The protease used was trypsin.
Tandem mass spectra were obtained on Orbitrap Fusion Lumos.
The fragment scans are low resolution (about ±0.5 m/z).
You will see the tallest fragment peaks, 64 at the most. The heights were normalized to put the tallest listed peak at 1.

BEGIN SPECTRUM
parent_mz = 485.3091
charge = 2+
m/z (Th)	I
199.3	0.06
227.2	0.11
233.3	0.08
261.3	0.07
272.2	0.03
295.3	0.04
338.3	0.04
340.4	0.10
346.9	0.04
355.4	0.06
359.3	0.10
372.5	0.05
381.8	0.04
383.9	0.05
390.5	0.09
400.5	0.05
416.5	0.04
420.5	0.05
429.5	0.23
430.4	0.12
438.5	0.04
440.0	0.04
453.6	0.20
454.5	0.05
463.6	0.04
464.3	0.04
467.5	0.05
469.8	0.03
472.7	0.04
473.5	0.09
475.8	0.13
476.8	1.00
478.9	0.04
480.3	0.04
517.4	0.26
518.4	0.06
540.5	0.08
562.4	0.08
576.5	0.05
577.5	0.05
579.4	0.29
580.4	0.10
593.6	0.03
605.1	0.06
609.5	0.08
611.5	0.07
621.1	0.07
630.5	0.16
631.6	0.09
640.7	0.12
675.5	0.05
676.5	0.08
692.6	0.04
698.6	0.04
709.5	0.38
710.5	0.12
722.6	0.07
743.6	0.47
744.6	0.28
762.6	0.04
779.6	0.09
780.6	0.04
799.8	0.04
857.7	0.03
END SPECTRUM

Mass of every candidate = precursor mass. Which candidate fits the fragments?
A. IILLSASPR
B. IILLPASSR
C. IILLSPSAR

Option: A; peptide: IILLSASPR. b and y ion matches: 13 for A, 9 for B and 9 for C.

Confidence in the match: 99%
Explained peaks: 476.8 is precursor-H2O^2+, 743.6 is y7, 744.6 is y7 isotope, 517.4 is y5, 453.6 is b4, 630.5 is y6, 430.4 is y4, 227.2 is b2, 340.4 is b3, 359.3 is y3, 631.6 is y6 isotope, 540.5 is b5, 611.5 is b6, 199.3 is a2, 518.4 is y5 isotope, 454.5 is b4 isotope, 698.6 is b7, 593.6 is b6-H2O, 272.2 is y2